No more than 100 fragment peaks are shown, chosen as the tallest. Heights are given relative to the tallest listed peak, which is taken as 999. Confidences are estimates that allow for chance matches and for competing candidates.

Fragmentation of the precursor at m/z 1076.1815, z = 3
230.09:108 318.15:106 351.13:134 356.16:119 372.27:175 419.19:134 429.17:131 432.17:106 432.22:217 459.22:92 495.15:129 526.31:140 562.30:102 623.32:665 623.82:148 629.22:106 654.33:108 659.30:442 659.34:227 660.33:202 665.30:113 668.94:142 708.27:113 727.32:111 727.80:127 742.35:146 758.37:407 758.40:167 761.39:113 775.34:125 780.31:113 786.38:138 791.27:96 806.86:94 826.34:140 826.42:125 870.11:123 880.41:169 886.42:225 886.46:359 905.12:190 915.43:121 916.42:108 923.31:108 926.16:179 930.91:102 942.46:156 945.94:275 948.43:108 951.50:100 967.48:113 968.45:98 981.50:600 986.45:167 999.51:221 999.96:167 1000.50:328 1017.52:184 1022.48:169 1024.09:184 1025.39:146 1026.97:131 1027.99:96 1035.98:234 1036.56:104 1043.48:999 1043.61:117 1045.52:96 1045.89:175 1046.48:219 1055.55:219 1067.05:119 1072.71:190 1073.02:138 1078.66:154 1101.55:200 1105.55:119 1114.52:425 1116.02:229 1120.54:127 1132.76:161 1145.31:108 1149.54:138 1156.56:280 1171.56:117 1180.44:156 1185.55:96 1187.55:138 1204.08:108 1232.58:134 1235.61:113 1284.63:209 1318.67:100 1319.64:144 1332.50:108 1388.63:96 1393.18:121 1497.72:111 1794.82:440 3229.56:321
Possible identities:
1. DSTQNLVQLPM(+15.99)TTDSFLYLGAEYM(+15.99)STIR (confidence 0.90)
Modified residues: oxidation on M11 and oxidation on M24; Molecular formula: C140H220N34O49S2; Calculated mass: 3225.5210 Da; Backbone bonds with an ion: 13 of 27; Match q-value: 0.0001
Interpreted peaks: 432.17 [b4], 459.22 [internal LPM(+15.99)T], 623.32 [y5], 659.30 [b6], 660.33 [y11^2], 758.37 [b7], 786.38 [y6], 886.42 [b8], 915.43 [y7], 968.45 [y8-H2O], 981.50 [b9-H2O], 986.45 [y8], 999.51 [b9], 1043.48 [y9], 1114.52 [y19^2], 1156.56 [y10], 1284.63 [y22^2], 1319.64 [y11], 1794.82 [b16]

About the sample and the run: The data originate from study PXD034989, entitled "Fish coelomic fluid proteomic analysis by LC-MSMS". Cleavage enzyme: trypsin. Data were collected on timsTOF Pro.